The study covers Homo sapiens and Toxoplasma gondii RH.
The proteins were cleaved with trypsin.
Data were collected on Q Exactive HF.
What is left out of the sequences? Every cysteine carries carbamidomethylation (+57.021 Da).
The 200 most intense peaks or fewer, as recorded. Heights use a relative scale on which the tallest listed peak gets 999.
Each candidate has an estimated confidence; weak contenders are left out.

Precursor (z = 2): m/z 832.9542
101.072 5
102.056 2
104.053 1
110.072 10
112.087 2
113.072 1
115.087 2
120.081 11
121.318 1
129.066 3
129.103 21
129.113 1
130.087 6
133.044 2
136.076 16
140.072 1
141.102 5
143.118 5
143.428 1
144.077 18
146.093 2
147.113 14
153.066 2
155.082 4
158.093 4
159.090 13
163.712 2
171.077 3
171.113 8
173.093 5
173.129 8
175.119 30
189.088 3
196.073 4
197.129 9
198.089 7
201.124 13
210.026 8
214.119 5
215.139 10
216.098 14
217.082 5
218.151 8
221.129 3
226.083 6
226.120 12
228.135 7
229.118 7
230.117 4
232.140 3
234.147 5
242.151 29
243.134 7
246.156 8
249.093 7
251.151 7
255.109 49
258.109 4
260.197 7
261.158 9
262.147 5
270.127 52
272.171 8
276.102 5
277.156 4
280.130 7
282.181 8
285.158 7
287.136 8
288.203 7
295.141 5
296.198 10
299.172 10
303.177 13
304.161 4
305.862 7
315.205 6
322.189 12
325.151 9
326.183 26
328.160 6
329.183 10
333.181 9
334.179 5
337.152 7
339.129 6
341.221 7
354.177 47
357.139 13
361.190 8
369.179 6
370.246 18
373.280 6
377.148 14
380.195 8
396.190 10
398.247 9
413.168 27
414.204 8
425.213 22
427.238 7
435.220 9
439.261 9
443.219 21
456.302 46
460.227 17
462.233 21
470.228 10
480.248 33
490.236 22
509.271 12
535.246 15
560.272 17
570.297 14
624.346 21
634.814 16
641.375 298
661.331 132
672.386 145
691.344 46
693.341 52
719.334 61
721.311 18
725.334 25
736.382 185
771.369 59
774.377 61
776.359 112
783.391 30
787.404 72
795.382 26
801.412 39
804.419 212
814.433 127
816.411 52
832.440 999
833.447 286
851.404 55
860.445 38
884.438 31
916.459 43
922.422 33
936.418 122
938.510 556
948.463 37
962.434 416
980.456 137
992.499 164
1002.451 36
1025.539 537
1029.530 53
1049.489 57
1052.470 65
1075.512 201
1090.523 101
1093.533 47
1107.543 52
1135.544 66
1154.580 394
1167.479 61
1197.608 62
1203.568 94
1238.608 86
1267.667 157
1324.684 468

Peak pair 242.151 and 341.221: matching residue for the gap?
The match is valine (V): gap 99.070, residue mass 99.068.

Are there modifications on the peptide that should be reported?
No, there is none to report.

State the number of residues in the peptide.
It contains 18 residues.

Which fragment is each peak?
102.056 → imm E
112.087 → imm R-NH3
129.113 → imm R
158.093 → y1-NH3
175.119 → y1
214.119 → int GVG
226.120 → int PGA
228.135 → int AGV
242.151 → b3
246.156 → y2
285.158 → int AGVG
299.172 → int GALG
303.177 → y3
341.221 → b4
624.346 → y7-NH3
641.375 → y7
938.510 → y10
1025.539 → y11
1154.580 → y12
1267.667 → y13
1324.684 → y14

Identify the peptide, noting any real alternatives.
LAGVGLESPAEPGALGAR, 99%

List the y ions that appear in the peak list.
y1, y2, y3, y7, y10, y11, y12, y13 and y14.